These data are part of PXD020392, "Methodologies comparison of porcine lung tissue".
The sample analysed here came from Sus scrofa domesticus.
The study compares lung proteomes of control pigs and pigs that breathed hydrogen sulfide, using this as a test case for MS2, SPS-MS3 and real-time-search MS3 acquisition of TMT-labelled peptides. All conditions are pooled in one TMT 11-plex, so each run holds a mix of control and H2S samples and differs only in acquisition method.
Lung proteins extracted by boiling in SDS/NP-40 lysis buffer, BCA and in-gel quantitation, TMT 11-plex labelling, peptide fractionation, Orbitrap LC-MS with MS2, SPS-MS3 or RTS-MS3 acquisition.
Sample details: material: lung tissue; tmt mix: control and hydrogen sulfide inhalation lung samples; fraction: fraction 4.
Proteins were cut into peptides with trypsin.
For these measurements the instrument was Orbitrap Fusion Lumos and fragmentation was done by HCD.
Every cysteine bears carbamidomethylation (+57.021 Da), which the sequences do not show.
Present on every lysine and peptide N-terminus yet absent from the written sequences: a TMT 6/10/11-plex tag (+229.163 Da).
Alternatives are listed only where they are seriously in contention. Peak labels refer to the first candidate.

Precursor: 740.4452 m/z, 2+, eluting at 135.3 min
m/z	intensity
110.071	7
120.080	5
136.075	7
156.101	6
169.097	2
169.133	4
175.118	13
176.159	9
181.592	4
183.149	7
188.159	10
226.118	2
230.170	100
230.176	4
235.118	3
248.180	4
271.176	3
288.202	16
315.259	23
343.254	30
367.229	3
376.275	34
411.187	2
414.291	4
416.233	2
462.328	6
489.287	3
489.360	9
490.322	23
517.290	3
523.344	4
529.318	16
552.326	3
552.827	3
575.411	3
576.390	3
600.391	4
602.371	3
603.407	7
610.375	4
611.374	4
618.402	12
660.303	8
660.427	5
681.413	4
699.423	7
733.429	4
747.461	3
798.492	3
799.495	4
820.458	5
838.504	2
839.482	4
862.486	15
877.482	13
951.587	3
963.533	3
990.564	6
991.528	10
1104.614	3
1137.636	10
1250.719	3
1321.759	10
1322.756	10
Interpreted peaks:
376.275 → y(1)
489.360 → y(2)
618.402 → y(3)
733.429 → y(4)
820.458 → y(5)
877.482 → y(6)
990.564 → y(7)
1137.636 → y(8)
343.254 → b(1)
490.322 → b(2)
603.407 → b(3)
660.427 → b(4)
747.461 → b(5)
862.486 → b(6)
991.528 → b(7)
1104.614 → b(8)
600.391 → y(3)-H2O
315.259 → a(1)
462.328 → a(2)
575.411 → a(3)
963.533 → a(7)
120.080 → imm(F)
230.170 → tag ion
Best match: LFLGSDELK, very high
Mods: only the fixed ones
Elemental formula: C63[13C]8H116N12[15N]2O19
Theoretical neutral mass: 1478.8750 Da
Explained intensity: 60%
Bonds covered: 8 of 8
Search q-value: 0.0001
Observed mass: 1478.876 Da
Residues the ladder does not order: none
Probably mixed in: IADLGVASFK (2+), giving b(2) 414.291, y(2) 523.344, b(3) 529.318, y(3) 610.375, y(4) 681.413, b(5) 699.423, b(6) 798.492